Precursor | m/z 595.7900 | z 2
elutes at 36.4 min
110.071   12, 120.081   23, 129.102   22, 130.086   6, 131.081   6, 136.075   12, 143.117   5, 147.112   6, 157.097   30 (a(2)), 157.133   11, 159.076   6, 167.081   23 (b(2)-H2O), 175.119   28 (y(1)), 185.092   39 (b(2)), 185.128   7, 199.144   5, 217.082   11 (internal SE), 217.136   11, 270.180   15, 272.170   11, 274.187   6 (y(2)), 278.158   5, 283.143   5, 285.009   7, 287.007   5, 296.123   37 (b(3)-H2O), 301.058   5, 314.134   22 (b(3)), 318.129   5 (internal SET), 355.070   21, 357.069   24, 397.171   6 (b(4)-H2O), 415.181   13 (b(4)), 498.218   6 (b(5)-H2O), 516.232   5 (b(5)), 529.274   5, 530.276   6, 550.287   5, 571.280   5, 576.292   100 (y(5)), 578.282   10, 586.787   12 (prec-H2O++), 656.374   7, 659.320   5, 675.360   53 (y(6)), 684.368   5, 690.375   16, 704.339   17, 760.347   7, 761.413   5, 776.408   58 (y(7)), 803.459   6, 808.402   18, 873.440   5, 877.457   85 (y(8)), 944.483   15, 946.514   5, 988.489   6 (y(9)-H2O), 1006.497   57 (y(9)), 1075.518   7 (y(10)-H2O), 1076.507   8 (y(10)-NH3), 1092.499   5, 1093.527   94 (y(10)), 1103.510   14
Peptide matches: {"PSETTVGNMVR": "90%"}
Mods: none
Elemental formula: C48H83N15O18S
Theoretical neutral mass: 1189.5761 Da
Mass error: -9.0 ppm
Share of listed intensity explained: 64%
Cleavages seen: 8 of 10
Source protein: Translation initiation factor eIF2B subunit beta (EIF2B2, P49770)
Location: 73-83
Organism: Homo sapiens
Observed mass: 1189.565 Da
Order not fixed by the main ion series: G7-M9

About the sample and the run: In terms of species, the sample is from Homo sapiens. These are HCD spectra.